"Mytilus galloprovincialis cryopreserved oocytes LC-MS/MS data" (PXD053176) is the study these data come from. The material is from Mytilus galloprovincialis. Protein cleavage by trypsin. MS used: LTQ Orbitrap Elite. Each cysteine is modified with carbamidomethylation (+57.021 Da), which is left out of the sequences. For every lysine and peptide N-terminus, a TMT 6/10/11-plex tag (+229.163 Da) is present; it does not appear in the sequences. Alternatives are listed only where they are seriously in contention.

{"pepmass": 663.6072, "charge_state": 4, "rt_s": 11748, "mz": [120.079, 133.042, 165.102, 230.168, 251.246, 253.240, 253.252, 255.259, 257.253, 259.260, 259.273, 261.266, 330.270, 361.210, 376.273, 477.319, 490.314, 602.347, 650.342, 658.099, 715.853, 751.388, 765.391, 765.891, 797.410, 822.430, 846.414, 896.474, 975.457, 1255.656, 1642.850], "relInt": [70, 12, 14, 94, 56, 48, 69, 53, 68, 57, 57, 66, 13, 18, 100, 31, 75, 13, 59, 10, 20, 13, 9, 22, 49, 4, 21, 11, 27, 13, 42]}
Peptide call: MLQEDELRDAVLLVFCNK (secure)
Theoretical neutral mass: 2650.4228 Da | Backbone bonds with an ion: 12 of 17 | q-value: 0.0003 | Protein: ADP-ribosylation factor (MGAL_10B071477, A0A8B6D2T4) | Precursor neutral mass: 2650.400 Da | Order not shown by the fragments: L2-Q3, E4-D5, L7-A10
Fragment assignments: 376.27 = y1 | 490.31 = y2 | 650.34 = y3 | 797.41 = y4 | 896.47 = y5 | 361.21 = b1 | 602.35 = b3 | 846.41 = b5 | 975.46 = b6 | 715.85 = b10 2+ | 765.39 = b11 2+ | 1642.85 = b12 | 120.08 = imm. F | 133.04 = imm. C(cam) | 230.17 = tag ion